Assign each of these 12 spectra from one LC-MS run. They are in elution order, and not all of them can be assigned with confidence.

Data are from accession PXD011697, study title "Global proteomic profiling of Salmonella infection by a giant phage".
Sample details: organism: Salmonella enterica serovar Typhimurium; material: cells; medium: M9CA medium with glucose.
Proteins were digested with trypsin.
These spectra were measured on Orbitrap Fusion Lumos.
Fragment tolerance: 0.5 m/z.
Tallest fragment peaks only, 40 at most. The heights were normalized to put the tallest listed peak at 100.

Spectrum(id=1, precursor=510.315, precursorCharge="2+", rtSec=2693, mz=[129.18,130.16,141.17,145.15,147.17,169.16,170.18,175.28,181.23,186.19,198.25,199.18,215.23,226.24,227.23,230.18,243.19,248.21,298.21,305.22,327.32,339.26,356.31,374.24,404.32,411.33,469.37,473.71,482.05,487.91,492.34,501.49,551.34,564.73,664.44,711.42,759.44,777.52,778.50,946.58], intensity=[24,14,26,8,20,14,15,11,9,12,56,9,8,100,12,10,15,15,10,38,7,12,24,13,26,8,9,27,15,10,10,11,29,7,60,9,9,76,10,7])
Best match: GK[Carbamidomethyl]ILFVGTK (0.65); [Carbamidomethyl]-GKILFVGTK (0.10)
Same sequence; the site is what is uncertain.
Marked peaks (best match): 147.17: y1; 248.21: y2; 305.22: y3; 404.32: y4; 551.34: y5; 664.44: y6; 777.52: y7; 482.05: y8(2+); 243.19: b2; 356.31: b3; 469.37: b4; 129.18: y1-H2O; 230.18: y2-H2O; 339.26: b3-NH3; 215.23: a2; 226.24: b2-NH3 or b4-H2O(2+); 501.49: prec-H2O(2+); 778.50: y7 isotope

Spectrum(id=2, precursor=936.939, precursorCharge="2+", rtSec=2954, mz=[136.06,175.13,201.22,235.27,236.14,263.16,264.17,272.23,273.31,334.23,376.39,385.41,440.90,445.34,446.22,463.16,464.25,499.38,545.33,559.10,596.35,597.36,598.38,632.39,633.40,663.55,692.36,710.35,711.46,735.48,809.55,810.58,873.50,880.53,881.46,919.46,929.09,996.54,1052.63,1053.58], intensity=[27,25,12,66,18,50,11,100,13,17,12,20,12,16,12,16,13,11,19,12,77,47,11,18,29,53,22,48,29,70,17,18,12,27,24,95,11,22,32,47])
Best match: YVAEDNEGN[Deamidated]AVNPNLPR (0.65); YVAEDNEGNAVN[Deamidated]PNLPR (0.20); YVAEDNEGNAVNPN[Deamidated]LPR (0.05)
Same sequence; the site is what is uncertain.
Marked peaks (best match): 175.13: y1; 272.23: y2; 385.41: y3; 499.38: y4; 596.35: y5; 710.35: y6; 809.55: y7; 880.53: y8; 440.90: y8(2+); 1052.63: y10; 263.16: b2; 334.23: b3; 463.16: b4; 692.36: b6; 445.34: b4-H2O; 235.27: a2; 711.46: y6 isotope

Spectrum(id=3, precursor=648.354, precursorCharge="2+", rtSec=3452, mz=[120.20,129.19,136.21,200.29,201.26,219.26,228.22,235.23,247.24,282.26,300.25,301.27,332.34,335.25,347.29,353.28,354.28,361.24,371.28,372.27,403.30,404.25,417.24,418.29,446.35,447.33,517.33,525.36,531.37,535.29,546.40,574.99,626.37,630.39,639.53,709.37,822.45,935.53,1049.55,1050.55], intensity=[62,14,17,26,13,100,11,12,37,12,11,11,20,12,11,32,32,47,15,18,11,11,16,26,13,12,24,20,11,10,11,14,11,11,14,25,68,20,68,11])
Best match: FVNILM[Dioxidation]VDGKK (0.90)
Mods: dioxidation on M6
Marked peaks: 332.34: y3; 546.40: y5; 709.37: y6; 822.45: y7; 935.53: y8; 1049.55: y9; 525.36: y9(2+); 574.99: y10(2+); 247.24: b2; 361.24: b3; 129.19: y1-H2O; 219.26: a2; 446.35: a4; 639.53: prec-H2O(2+); 1050.55: y9 isotope

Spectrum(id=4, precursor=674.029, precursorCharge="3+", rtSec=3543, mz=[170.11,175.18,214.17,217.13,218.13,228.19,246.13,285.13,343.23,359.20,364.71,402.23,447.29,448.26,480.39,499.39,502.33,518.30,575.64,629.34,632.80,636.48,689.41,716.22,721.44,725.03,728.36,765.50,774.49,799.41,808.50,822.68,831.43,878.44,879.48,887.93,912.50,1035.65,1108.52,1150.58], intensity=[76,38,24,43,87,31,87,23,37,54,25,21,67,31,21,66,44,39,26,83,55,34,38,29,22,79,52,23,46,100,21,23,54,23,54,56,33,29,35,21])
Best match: RNMINVALNN[Deamidated]GTLQHPVK (0.95); RNMINVALN[Deamidated]NGTLQHPVK (0.05)
Same sequence; the site is what is uncertain.
Mods: deamidation on N10
Marked peaks (best match): 246.13: y2; 343.23: y3; 480.39: y4; 721.44: y6; 879.48: y8; 1108.52: y10; 402.23: b3; 629.34: b5; 728.36: b6; 364.71: b6(2+); 799.41: b7; 912.50: b8; 887.93: b16(2+); 228.19: y2-H2O

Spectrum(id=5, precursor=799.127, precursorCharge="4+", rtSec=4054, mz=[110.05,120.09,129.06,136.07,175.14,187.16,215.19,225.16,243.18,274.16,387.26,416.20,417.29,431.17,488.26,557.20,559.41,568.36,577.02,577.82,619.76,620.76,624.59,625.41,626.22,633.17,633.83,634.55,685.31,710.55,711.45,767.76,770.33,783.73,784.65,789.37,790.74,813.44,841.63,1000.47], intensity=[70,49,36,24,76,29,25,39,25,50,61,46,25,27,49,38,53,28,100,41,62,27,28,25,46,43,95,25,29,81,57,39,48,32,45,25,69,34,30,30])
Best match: HSAYILQHSDLPGFNQEQQM[Oxidation]MM[Dioxidation]ATLVR (0.30); HSAYILQHSDLPGFNQEQQM[Oxidation]M[Dioxidation]MATLVR (0.30); HSAYILQHSDLPGFNQEQQMM[Dioxidation]M[Oxidation]ATLVR (0.30)
Same sequence; the site is what is uncertain.
Marked peaks (best match): 175.14: y1; 274.16: y2; 387.26: y3; 488.26: y4; 559.41: y5; 1000.47: y8; 225.16: b2; 685.31: b6; 813.44: b7; 577.02: b10(2+); 710.55: b13(2+); 783.73: b14(2+); 431.17: a4; 110.05: imm H; 120.09: imm F; 136.07: imm Y

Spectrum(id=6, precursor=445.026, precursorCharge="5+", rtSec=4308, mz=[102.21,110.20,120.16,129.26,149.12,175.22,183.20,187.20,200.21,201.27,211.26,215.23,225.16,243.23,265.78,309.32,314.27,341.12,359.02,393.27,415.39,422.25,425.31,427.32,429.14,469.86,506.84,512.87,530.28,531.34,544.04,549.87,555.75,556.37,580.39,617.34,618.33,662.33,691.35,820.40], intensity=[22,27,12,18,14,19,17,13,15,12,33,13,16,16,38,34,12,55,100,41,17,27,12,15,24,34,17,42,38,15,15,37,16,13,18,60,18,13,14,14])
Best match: NKAELEEYREELVSHFAR via the M+1 peak (0.99)
Mods: none
Marked peaks: 175.22: y1; 393.27: y3; 530.28: y4; 265.78: y4(2+); 617.34: y5; 309.32: y5(2+); 359.02: y6(2+); 469.86: y11(3+); 512.87: y12(3+); 555.75: y13(3+); 243.23: b2; 314.27: b3; 556.37: b5; 225.16: b2-H2O; 425.31: b4-H2O; 215.23: a2; 415.39: y7(2+) or y10(3+); 110.20: imm H; 120.16: imm F; 531.34: y4 isotope; 618.33: y5 isotope

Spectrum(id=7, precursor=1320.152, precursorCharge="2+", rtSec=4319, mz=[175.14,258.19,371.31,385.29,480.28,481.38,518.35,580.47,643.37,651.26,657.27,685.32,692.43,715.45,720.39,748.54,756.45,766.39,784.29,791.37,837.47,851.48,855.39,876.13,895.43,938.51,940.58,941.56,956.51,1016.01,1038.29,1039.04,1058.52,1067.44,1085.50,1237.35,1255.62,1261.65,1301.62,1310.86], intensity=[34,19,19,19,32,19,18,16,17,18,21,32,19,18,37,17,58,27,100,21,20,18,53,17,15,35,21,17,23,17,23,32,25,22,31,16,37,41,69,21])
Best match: LKADATDNTSLAEHLSETNFYLGK via the M+1 peak (0.30)
Marked peaks: 480.28: y4; 1058.52: y9; 855.39: y15(2+); 715.45: b7; 1310.86: prec-H2O(2+)

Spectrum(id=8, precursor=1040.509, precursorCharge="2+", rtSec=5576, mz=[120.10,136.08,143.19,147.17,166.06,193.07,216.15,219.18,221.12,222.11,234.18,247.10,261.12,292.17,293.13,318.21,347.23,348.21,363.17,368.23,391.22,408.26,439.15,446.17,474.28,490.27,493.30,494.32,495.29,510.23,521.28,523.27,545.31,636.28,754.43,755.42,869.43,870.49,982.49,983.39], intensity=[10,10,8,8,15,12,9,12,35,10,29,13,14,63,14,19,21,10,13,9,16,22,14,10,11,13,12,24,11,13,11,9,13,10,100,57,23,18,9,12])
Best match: GYAVM[Oxidation]AN[Deamidated]GGFLIDPYFISK (0.90)
Mods: oxidation on M5 and deamidation on N7
Marked peaks: 147.17: y1; 234.18: y2; 347.23: y3; 494.32: y4; 754.43: y6; 869.43: y7; 982.49: y8; 221.12: b2; 292.17: b3; 391.22: b4; 216.15: y2-H2O; 193.07: a2; 363.17: a4; 510.23: a5; 120.10: imm F; 136.08: imm Y; 755.42: y6 isotope

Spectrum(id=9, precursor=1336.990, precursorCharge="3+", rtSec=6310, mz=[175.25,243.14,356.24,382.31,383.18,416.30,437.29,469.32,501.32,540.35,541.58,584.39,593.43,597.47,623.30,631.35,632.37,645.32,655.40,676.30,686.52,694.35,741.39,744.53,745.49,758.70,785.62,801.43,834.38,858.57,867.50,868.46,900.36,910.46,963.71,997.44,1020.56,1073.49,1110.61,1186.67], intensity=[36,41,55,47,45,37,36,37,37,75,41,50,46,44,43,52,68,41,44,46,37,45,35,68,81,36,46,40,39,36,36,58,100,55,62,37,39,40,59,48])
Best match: ALAHFM[Oxidation]NVPVAIAPTIASTDAPC[Carbamidomethyl]SALSVIYTDAGEFDR via the M+1 peak (0.90)
Mods: oxidation on M6 and carbamidomethylation on C23
Marked peaks: 175.25: y1; 437.29: y3; 623.30: y5; 694.35: y6; 910.46: y8; 1073.49: y9; 1186.67: y10; 540.35: b5; 801.43: b7; 997.44: b9; 584.39: b11(2+); 867.50: b17(2+)

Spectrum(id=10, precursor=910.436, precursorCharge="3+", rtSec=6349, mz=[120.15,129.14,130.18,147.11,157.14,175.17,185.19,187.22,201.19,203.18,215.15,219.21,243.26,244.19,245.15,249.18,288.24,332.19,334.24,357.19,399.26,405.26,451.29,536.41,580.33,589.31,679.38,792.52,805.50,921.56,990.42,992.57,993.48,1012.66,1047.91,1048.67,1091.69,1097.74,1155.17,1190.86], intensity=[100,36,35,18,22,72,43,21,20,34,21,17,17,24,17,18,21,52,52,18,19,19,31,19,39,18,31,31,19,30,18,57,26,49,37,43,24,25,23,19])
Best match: no reliable match

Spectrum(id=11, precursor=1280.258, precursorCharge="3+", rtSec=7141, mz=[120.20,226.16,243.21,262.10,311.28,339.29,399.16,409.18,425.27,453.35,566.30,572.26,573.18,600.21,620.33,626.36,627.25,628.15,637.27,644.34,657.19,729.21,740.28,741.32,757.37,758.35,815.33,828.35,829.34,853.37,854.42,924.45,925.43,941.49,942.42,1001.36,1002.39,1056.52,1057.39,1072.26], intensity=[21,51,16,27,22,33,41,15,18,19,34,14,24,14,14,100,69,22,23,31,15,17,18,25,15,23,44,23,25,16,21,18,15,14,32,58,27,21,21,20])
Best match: GTFPQLNLAPVNFDALFM[Oxidation]NYLQQQAGEGTEEHQD (0.90)
Mods: oxidation on M18
Marked peaks: 262.10: y2; 399.16: y3; 657.19: y5; 815.33: y7; 1001.36: y9; 644.34: b6; 942.42: b9; 626.36: b6-H2O; 853.37: b8-H2O; 854.42: b8-NH3; 924.45: b9-H2O; 740.28: y6-H2O or b7-H2O; 741.32: b7-NH3 or y6-NH3; 758.35: b7 or y6; 120.20: imm F; 1002.39: y9 isotope

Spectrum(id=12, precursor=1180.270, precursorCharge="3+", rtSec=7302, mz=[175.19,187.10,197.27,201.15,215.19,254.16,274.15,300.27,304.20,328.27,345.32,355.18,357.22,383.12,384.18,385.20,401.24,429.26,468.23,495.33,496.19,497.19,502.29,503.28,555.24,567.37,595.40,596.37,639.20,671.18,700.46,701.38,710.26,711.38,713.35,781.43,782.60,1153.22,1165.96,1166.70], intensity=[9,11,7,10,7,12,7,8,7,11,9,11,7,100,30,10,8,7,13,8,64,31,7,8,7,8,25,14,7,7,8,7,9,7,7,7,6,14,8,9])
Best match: VN[Ammonia-loss]GELVDASDLIENDATLSIITAKDEEGLEIIR (0.40)
Marked peaks: 175.19: y1; 401.24: y3; 201.15: y3(2+); 700.46: y6; 197.27: b2; 254.16: b3; 383.12: b4; 496.19: b5; 595.40: b6; 710.26: b7; 781.43: b8; 355.18: a4; 468.23: a5; 567.37: a6; 384.18: b4 isotope